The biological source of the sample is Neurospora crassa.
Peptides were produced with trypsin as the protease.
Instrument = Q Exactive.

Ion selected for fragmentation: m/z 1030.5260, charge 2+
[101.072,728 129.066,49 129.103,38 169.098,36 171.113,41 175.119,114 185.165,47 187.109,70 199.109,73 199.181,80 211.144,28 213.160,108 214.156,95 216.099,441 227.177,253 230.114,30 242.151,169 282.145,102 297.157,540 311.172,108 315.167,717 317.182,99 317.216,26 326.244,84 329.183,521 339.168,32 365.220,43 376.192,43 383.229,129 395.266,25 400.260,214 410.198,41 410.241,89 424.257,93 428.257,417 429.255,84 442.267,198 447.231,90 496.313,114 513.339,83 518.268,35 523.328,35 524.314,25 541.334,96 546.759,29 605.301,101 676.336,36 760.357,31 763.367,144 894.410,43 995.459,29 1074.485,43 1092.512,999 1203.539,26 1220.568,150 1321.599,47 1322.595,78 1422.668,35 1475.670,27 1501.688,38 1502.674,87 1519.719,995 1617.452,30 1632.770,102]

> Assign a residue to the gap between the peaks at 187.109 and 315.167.
It works out to 128.058, which fits glutamine (Q) (residue mass 128.059).

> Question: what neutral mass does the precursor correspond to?
Neutral mass: 2059.037 Da; formula: (m/z − 1.00728) × 2.

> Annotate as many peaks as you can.
101.072 immonium Q, 169.098 b2-H2O, 171.113 int. PT-CO, 175.119 y1, 187.109 b2, 199.109 int. PT, 199.181 int. IL-CO, 211.144 int. LP, 214.156 int. QI-CO, 216.099 int. SQ, 227.177 int. IL, 230.114 int. TQ, 242.151 int. QI, 297.157 b3-H2O, 311.172 int. SQI-H2O, 315.167 b3, 329.183 int. SQI, 376.192 y3, 410.241 b4-H2O, 442.267 int. SQIL, 447.231 y4, 513.339 a5, 518.268 y5, 523.328 b5-H2O, 541.334 b5, 546.759 y11++, 605.301 y6, 676.336 y7, 760.357 y15++, 763.367 y8, 894.410 y9, 995.459 y10, 1092.512 y11, 1203.539 y12-NH3, 1220.568 y12, 1422.668 y14, 1519.719 y15

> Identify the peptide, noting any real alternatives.
VSQILPTTQPTMSASAASNR
Est. probability: 99%
Alternative assignments: none

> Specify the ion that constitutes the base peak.
m/z 1092.512, ion y11, the last 11 residues (PTMSASAASNR), charge 1+.

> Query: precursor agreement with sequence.
The error is +0.3 ppm, given a calculated m/z of 1030.5257.

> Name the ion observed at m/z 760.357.
m/z 760.357: y15++, the last 15 residues (PTTQPTMSASAASNR), charge 2+.

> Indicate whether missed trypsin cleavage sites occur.
No.